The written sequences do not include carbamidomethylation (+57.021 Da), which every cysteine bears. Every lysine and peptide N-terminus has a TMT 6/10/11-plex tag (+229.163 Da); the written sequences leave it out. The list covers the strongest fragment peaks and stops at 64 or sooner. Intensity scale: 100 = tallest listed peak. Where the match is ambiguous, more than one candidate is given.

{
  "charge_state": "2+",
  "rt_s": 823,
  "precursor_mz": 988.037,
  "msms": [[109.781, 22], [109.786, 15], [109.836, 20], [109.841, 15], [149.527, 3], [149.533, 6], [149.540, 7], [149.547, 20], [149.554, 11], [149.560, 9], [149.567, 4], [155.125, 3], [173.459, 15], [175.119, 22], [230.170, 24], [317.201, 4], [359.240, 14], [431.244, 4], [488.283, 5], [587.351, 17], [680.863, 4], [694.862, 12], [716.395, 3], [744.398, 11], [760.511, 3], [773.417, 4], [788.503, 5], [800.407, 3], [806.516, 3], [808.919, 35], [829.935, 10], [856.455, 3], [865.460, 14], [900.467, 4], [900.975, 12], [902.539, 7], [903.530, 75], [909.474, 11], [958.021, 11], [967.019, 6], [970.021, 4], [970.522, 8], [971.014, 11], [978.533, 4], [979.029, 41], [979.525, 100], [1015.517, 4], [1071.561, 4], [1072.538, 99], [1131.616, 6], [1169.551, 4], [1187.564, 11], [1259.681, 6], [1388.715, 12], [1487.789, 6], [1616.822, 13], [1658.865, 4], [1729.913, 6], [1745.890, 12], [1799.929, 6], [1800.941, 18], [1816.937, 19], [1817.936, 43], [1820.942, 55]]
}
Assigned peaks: [(979.525, "p-NH3++"), (1072.538, "y10+"), (903.530, "b4+"), (979.029, "p-H2O++"), (808.919, "b11++"), (230.170, "cleaved tag"), (175.119, "y1+"), (1800.941, "b13+"), (587.351, "y5+"), (865.460, "b12++"), (359.240, "y3+"), (1616.822, "b11+"), (900.975, "b13++"), (1388.715, "b9+"), (694.862, "b9++"), (744.398, "b10++"), (1187.564, "y11+"), (829.935, "y13++"), (1131.616, "b7+"), (1729.913, "b12+"), (1259.681, "b8+"), (1487.789, "b10+"), (488.283, "y4+"), (788.503, "b3+"), (1658.865, "y13+"), (1015.517, "y9+"), (1169.551, "y11-H2O+"), (317.201, "b1+"), (431.244, "b2+"), (856.455, "b12-H2O++"), (716.395, "y6+"), (800.407, "b11-NH3++"), (760.511, "a3+")]
Top hit: SNKDGGNQEVEIAR - firm
Modifications: only the fixed ones
Molecular formula: C76[13C]8H141N23[15N]2O29
Calculated monoisotopic mass: 1974.0536 Da
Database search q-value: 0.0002
Source protein: cAMP-dependent protein kinase type II-alpha regulatory subunit (PRKAR2A, P13861)
Position in protein: 316-329
Taxon: Homo sapiens
Residues the ladder does not order: G6-N7

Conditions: In terms of species, the sample is from Homo sapiens. The sample: material: sperm from semen; clinical group: normal. The digest was prepared with trypsin. Run on Orbitrap Fusion, fragmented with HCD.